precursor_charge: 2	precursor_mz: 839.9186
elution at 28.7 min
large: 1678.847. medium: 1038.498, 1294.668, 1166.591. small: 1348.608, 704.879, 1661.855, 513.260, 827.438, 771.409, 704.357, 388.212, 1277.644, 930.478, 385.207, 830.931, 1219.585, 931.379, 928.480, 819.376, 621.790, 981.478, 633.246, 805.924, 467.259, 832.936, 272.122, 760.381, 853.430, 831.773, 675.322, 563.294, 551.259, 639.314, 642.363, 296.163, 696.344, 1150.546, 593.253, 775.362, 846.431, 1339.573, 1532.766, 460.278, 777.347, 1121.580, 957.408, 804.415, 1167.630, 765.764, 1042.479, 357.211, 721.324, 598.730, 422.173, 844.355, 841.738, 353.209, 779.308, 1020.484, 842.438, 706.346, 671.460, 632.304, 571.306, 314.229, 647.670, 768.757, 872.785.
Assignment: AAELQKGETYQEALK (fairly high)
PTMs: none
Error: -20.7 ppm
Cleavages seen: 10 of 14
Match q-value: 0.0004
Order taken from the database: A2-E3, Y10-Q11, E12-L14
Identified fragments: 272.122 b3, 357.211 a4, 385.207 b4, 460.278 y4, 513.260 b5, 571.306 y5-NH3, 639.314 y11-NH3++, 760.381 y13-NH3++, 804.415 y14++, 827.438 b8, 830.931 prec-H2O++, 928.480 b9, 981.478 y8, 1020.484 y9-H2O, 1038.498 y9, 1166.591 y10, 1219.585 b11, 1277.644 y11-NH3, 1294.668 y11, 1532.766 b14

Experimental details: Enzymatic digestion was performed using trypsin. The instrument in this experiment was timsTOF Pro.